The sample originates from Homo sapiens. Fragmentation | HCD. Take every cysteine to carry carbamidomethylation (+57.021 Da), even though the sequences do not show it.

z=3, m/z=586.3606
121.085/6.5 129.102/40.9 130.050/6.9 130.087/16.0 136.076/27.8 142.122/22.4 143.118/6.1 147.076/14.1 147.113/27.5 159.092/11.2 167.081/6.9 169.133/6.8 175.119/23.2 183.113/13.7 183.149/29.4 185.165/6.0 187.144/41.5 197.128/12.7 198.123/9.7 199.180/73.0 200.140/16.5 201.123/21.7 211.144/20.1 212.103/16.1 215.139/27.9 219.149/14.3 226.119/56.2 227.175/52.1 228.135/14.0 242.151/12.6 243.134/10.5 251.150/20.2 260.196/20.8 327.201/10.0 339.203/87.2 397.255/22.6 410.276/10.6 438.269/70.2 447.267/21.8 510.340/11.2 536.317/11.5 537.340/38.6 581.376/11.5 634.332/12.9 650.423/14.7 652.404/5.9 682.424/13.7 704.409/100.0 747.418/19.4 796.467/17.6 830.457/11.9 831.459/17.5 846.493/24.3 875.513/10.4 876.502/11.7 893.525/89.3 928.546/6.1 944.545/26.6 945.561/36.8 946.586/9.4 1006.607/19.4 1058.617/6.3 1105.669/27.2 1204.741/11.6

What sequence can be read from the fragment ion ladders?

Precursor (3+) at m/z 586.3606: neutral mass 1756.060 Da.

The y series goes from the C-terminus, and its starting value is water plus a proton (19.018):
y1 147.113: +128.095 = K
y2 260.196: +113.083 = L/I
y3 397.255: +137.059 = H
y4 510.340: +113.085 = L/I
y5 581.376: +71.036 = A
y6 682.424: +101.048 = T
y7 796.467: +114.043 = N
y8 893.525: +97.058 = P
y9 1006.607: +113.082 = L/I
y10 1105.669: +99.062 = V
y11 1204.741: +99.072 = V
MH+ exceeds the last y ion by 552.33, corresponding to an unassigned stretch

b ladder as read from the N-terminus, with a proton (1.007) as the base:
b2 215.139: +214.132 = a gap consistent with L/I + T
b 652.404: +437.265 = an unassigned stretch

Across the two ladders, b 215.139 to the complement of y 1204.741: 338.19 = an unassigned stretch

That gives <gap 214.132><gap 338.19>VVLPNTALHLK; these steps do not settle the rest. Any L could be I.

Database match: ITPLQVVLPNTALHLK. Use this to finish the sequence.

IT weighs 214.132, for the gap of 214.132.
PLQ weighs 338.195, for the gap of 338.19.
Total: 1756.061 Da calculated, 1756.060 Da from the precursor.

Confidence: confident, 99%
Peak identities: 129.102: y1-H2O; 130.087: y1-NH3; 147.113: y1; 187.144: a2; 197.128: b2-H2O; 215.139: b2; 260.196: y2; 327.201: int QVV; 339.203: int PLQ; 397.255: y3; 438.269: int PLQV; 447.267: y8++; 510.340: y4; 537.340: int PLQVV; 581.376: y5; 634.332: int PNTALH; 650.423: int PLQVVL; 652.404: b6; 682.424: y6; 796.467: y7; 875.513: y8-H2O; 876.502: y8-NH3; 893.525: y8; 1006.607: y9; 1058.617: b10-NH3; 1105.669: y10; 1204.741: y11